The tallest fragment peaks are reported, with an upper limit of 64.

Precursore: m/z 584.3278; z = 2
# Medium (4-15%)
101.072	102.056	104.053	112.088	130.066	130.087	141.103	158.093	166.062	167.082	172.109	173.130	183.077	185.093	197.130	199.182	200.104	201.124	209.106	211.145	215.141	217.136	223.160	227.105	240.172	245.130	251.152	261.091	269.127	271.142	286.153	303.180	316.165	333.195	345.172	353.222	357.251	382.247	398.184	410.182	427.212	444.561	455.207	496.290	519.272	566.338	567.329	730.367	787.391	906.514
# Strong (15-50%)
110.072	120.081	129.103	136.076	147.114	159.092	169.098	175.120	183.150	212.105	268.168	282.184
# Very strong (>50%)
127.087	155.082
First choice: GPLIGPNWWK (99%)
Theoretical neutral mass: 1166.6237 Da | Bond coverage: 7 of 9 | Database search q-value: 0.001 | Measured neutral mass: 1166.641 Da | Order not fixed by the main ion series: G1-P2, P6-N7
Explained peaks: {"127.087": "a(2)+", "129.103": "y(1)-H2O+", "130.087": "y(1)-NH3+", "147.114": "y(1)+", "155.082": "b(2)+", "159.092": "Imm-W", "240.172": "a(3)+", "268.168": "b(3)+", "269.127": "GPN internal", "316.165": "y(2)-NH3+", "333.195": "y(2)+", "398.184": "PNW internal", "455.207": "GPNW internal", "519.272": "y(3)+", "730.367": "y(5)+", "787.391": "y(6)+"}

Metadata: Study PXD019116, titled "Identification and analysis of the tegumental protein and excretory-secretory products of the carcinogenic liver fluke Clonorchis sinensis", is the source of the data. Species listed for the study: Rattus norvegicus and Clonorchis sinensis. Sample conditions: time: adult stage. Enzymatic digestion was performed using trypsin. Source instrument: LTQ Orbitrap Elite.